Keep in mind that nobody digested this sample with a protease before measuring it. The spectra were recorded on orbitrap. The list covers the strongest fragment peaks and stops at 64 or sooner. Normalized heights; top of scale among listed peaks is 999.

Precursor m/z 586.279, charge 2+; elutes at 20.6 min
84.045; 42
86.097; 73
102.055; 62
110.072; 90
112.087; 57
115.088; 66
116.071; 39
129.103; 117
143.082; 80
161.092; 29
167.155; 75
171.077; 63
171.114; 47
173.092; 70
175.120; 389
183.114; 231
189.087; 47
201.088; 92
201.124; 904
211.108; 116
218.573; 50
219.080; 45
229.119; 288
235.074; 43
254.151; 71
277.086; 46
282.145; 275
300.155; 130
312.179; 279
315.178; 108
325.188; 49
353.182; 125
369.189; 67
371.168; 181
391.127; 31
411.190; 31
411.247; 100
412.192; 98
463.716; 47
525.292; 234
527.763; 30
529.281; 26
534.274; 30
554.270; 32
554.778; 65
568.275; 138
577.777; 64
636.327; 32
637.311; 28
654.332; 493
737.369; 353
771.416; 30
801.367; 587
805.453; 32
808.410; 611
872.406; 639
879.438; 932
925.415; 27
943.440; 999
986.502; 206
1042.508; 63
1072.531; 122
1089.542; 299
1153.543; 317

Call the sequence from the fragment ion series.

The precursor at m/z 586.279 with charge 2+ has a neutral mass of 1170.543 Da.

The y series goes from the C-terminus, and its starting value is water plus a proton (19.018):
y1 175.120: +156.102 = R
y2 312.179: +137.059 = H
y3 411.247: +99.068 = V
y4 525.292: +114.045 = N
y5 654.332: +129.040 = E
y6 801.367: +147.035 = M(+15.99)
y7 872.406: +71.039 = A
y8 943.440: +71.034 = A
y9 1042.508: +99.068 = V
MH+ - last y ion: 129.04 = E

b series from the N-terminal end, starting value H+ (1.007):
b2 229.119: +228.112 = a gap (could be D + L/I, or E + V, or M + P, in either order)
b3 300.155: +71.036 = A

Matched peptide: EVAAM(ox)ENVHR. Calculated mass: 1170.545 Da.

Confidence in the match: 0.99
Peak annotations:
84.045,Imm-E-H2O
102.055,a1
110.072,Imm-H
112.087,Imm-R-NH3
115.088,int. AA-CO
143.082,int. AA
171.114,int. VA
175.120,y1
201.124,a2
211.108,b2-H2O
219.080,int. AM(ox)
229.119,b2
277.086,int. M(ox)E
282.145,b3-H2O
300.155,b3
312.179,y2
353.182,b4-H2O
391.127,int. M(ox)EN
411.247,y3
463.716,y8-NH3^2
525.292,y4
636.327,y5-H2O
637.311,y5-NH3
654.332,y5
737.369,y6-CH4SO
801.367,y6
808.410,y7-CH4SO
872.406,y7
943.440,y8
1042.508,y9